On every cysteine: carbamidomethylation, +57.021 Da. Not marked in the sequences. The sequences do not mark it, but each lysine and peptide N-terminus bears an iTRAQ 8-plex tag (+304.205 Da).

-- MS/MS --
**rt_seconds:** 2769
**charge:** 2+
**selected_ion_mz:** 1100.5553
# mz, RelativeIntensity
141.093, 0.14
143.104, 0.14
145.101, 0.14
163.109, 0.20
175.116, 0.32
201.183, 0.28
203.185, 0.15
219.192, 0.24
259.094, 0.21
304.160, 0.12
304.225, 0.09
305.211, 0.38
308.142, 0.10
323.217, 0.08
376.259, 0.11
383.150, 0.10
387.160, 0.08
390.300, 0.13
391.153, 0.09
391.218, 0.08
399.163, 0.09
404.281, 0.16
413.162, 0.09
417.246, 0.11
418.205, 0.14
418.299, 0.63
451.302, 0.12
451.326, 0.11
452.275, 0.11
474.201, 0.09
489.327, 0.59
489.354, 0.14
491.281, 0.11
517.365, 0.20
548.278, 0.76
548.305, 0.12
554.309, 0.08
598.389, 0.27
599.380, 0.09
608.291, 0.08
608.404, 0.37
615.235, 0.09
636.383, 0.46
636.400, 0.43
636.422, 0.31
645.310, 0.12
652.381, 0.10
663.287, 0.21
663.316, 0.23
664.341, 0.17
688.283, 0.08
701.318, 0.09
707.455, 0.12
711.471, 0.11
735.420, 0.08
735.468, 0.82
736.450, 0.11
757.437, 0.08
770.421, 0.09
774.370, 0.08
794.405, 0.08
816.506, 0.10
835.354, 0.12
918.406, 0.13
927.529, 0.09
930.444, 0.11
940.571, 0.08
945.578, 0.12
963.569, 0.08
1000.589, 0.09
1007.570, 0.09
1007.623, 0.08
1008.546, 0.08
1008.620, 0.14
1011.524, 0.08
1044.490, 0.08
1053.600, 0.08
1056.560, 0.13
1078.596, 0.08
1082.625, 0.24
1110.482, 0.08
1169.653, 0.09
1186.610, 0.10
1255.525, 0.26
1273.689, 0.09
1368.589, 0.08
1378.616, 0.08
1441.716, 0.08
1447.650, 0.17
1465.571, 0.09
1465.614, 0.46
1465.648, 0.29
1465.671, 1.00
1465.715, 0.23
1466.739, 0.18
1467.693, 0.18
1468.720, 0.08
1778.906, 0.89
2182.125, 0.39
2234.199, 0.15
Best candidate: IAFVPISGFEGDN(+0.98)MIER
Chance of being right: 99%
Modified residues: deamidation on N13; Molecular formula: C92[13C]7H154N23[15N]O30S; Precursor error: -10.4 ppm; Bond coverage: 12 of 16; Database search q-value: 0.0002; Observed mass: 2199.096 Da; Stretches of unproven order: S7-E10, G11-D12
Annotation: 175.116 y_1; 304.160 y_2; 305.211 whole tag; 390.300 a_1; 417.246 y_3; 418.299 b_1; 474.201 y_8-NH3++; 489.327 b_2; 548.278 y_4; 608.404 a_3; 636.400 b_3; 645.310 y_5-H2O; 663.316 y_5; 735.468 b_4; 774.370 y_14-NH3++; 835.354 y_7; 1255.525 y_11; 1368.589 y_12; 1447.650 y_13-H2O; 1465.671 y_13

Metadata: The analysed material came from Arachis hypogaea. Sample conditions: run type: fraction series; material: shell; extract: high-pH reversed-phase peptide fraction; itraq channels: mixed treatment conditions. For digestion, trypsin was used. MS/MS acquired on TripleTOF 5600.